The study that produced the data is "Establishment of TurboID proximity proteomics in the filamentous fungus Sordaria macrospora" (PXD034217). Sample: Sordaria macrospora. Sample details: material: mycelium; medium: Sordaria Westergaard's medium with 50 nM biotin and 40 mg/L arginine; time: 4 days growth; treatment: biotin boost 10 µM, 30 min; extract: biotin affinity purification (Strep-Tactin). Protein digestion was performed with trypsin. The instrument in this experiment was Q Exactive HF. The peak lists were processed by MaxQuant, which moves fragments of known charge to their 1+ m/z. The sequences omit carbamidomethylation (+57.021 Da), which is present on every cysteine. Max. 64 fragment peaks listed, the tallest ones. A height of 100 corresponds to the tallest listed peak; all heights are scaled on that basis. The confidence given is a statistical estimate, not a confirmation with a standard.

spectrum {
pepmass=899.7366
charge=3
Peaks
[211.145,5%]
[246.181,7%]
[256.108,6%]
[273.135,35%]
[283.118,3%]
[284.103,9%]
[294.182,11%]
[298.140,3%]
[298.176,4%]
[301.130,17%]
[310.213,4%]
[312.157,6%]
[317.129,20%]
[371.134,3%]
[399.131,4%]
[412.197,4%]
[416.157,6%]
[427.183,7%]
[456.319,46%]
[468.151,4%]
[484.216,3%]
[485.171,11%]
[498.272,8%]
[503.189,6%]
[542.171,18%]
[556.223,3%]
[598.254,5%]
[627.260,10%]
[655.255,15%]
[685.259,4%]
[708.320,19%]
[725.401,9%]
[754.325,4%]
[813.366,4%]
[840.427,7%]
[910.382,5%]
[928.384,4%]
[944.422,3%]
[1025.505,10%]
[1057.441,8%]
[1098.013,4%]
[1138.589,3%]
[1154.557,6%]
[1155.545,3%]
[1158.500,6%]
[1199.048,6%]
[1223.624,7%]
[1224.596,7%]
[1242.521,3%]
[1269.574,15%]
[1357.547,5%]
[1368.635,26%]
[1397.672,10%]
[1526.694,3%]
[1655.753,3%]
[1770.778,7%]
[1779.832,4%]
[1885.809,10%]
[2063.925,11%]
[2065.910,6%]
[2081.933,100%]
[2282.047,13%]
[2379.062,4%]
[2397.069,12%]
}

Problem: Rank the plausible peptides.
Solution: NWDSLPVDDEEKDEGQDINGFFK [0.99]

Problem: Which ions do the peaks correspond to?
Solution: 294.18 is y2, 498.27 is y4, 725.40 is y6, 840.43 is y7, 1025.51 is y9, 1154.56 is y10, 1269.57 is y11, 1397.67 is y12, 1655.75 is y14, 1770.78 is y15, 1885.81 is y16, 2081.93 is y18, 1098.01 is y19 2+, 2282.05 is y20, 2397.07 is y21, 1199.05 is y21 2+, 301.13 is b2, 416.16 is b3, 503.19 is b4, 2063.93 is y18-H2O, 2379.06 is y21-H2O, 283.12 is b2-H2O, 284.10 is b2-NH3, 399.13 is b3-NH3, 273.14 is a2, 211.15 is internal LP, 298.18 is internal SLP, 310.21 is internal LPV, 312.16 is internal PVD, 427.18 is internal PVDD, 556.22 is internal PVDDE

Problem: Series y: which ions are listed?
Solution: y2, y4, y6, y7, y9, y10, y11, y12, y14, y15, y16, y18, y19, y20 and y21.

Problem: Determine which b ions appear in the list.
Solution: b2, b3 and b4.

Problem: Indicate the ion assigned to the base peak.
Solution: The ion observed at m/z 2081.933 is y18. It represents the last 18 residues (PVDDEEKDEGQDINGFFK), charge 1+.

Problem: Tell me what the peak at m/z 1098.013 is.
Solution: The ion at m/z 1098.013 is y19 2+, corresponding to the last 19 residues (LPVDDEEKDEGQDINGFFK), charge 2+.